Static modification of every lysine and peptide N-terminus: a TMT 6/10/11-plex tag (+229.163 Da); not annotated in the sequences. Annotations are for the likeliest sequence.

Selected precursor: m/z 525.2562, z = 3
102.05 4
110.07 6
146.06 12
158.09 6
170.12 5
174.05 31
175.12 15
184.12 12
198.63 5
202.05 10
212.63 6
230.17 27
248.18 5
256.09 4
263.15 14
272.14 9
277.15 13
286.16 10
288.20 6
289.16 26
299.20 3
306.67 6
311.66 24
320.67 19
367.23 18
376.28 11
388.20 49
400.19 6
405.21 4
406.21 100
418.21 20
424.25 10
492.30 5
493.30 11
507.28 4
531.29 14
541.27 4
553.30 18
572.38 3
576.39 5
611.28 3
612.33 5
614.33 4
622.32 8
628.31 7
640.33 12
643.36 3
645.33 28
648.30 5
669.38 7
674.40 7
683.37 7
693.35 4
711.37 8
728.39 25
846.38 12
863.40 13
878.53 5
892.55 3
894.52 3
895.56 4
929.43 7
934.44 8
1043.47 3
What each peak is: y1 at 175.12 | y2 at 289.16 | y3 at 418.21 | y4 at 531.29 | y5 at 645.33 | y6 at 863.40 | y7 at 934.44 | b1 at 367.23 | b1^2 at 184.12 | b2 at 424.25 | b2^2 at 212.63 | b3 at 553.30 | b3^2 at 277.15 | b4 at 640.33 | b4^2 at 320.67 | b5 at 711.37 | b6 at 929.43 | b7 at 1043.47 | y1-NH3 at 158.09 | y2-NH3 at 272.14 | y3-H2O at 400.19 | y5-NH3 at 628.31 | y6-NH3 at 846.38 | b4-H2O at 622.32 | b4-H2O^2 at 311.66 | b5-H2O at 693.35 | a4 at 612.33 | a5 at 683.37 | immonium E at 102.05 | immonium H at 110.07 | tag ion at 230.17
Candidate: HGESAW(+31.99)NLENR
Assignment confidence: fairly confident
Modified residues: dioxidation on W6
Elemental formula: C63[13C]4H101N20[15N]O23
Precursor error: -1.0 ppm
Matched intensity: 50%
Cleavages seen: 10 of 10
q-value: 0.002
Source protein: Phosphoglycerate mutase (PGAM1, A0A8C0RRN5)
Measured neutral mass: 1572.747 Da

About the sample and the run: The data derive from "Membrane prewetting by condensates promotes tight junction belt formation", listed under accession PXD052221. The biological material was derived from Canis lupus familiaris. Experimental condition: strain: MDCK-II. Proteolysis: trypsin. Spectrometer: Orbitrap Fusion Lumos.